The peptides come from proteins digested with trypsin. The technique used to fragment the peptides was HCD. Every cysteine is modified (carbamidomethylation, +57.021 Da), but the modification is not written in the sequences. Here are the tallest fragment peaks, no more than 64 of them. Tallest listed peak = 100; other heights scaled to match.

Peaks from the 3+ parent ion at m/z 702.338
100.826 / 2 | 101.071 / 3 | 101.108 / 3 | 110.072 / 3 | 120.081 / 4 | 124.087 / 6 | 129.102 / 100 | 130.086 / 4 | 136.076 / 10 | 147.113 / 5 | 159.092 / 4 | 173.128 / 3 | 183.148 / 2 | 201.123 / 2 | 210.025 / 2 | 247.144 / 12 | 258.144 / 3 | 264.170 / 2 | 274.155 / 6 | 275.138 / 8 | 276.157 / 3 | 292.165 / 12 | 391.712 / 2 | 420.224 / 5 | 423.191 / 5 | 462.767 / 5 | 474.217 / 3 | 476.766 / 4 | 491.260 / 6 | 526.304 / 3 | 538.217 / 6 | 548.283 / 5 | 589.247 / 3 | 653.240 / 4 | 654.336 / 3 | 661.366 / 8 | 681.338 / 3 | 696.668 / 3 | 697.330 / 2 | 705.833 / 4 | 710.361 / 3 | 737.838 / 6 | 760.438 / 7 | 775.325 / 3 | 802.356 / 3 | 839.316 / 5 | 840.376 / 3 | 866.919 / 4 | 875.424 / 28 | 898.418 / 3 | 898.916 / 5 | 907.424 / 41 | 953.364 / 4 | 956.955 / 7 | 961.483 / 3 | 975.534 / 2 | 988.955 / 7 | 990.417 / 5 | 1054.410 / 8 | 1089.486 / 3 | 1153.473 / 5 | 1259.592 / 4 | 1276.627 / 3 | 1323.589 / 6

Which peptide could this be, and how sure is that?
KYPIEHGIITNWDDM(ox)EK - firm

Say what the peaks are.
a1 at 101.108, imm. H at 110.072, y1-H2O at 129.102, y1-NH3 at 130.086, imm. Y at 136.076, y1 at 147.113, imm. W at 159.092, y2-H2O at 258.144, a2 at 264.170, b2-H2O at 274.155, b2-NH3 at 275.138, y2 at 276.157, b2 at 292.165, y3 at 423.191, y4-CH4SO at 474.217, b9^2 at 526.304, y4 at 538.217, y5-CH4SO at 589.247, y5 at 653.240, parent-NH3^3 at 696.668, y12-CH4SO^2 at 705.833, y12^2 at 737.838, y6-CH4SO at 775.325, y13^2 at 802.356, y6 at 839.316, y15-CH4SO^2 at 875.424, y15-H2O^2 at 898.418, y15-NH3^2 at 898.916, y15^2 at 907.424, y7 at 953.364, y16-CH4SO^2 at 956.955, y16^2 at 988.955, y8-CH4SO at 990.417, y8 at 1054.410

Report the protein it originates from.
Actin, alpha skeletal muscle (ACTA1, P68133), residues 70 to 86; the same sequence is also encoded elsewhere (other genes: 3).